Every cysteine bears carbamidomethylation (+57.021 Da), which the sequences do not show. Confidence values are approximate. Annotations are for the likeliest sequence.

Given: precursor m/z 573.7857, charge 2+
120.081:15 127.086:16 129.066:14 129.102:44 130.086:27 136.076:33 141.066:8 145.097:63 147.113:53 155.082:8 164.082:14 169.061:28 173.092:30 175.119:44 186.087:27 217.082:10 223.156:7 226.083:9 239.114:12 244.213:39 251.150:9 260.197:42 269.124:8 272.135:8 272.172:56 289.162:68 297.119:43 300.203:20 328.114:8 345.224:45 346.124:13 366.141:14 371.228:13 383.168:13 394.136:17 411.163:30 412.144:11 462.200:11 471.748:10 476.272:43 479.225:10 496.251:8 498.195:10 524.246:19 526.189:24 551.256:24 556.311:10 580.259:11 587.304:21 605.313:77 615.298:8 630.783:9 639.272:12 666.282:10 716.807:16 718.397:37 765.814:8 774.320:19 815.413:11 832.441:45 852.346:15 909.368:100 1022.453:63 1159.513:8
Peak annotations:
y1 +K 147.113
y2 +I 260.197
y4 +SE 476.272
y5 +E 605.313
y6 +I 718.397
y7 +N 832.441
y1-H2O 129.102
y1-NH3 130.086
y3-H2O 371.228
y5-H2O 587.304
y7-NH3 815.413
y8-H2O++ 471.748
b2-H2O 169.061
b3-H2O 297.119
b4-H2O 411.163
b4-NH3 412.144
b5-H2O 524.246
int(ESE-H2O) 328.114
int(ESE) 346.124
Candidate sequences:
1. EGQNIESEIK (confidence 99%)
Mods: none
Formula: C47H79N13O20
Calculated mass: 1145.5564 Da
Precursor mass error: +0.4 ppm
Explained intensity: 37%
Bonds covered: 6 of 9
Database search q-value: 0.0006
Neutral mass: 1145.557 Da
Stretches of unproven order: E1-Q3, S7-E8

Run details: Material from Entamoeba histolytica HM-1:IMSS was analysed. Sample details: strain: HM-1:IMSS; material: trophozoites; genotype: empty vector (pEhEx-HA mock); treatment: DSP crosslinking; medium: BIS medium; extract: anti-HA co-immunoprecipitation eluate. The peptides result from digestion with trypsin. Mass spectrometer: Orbitrap Fusion Lumos.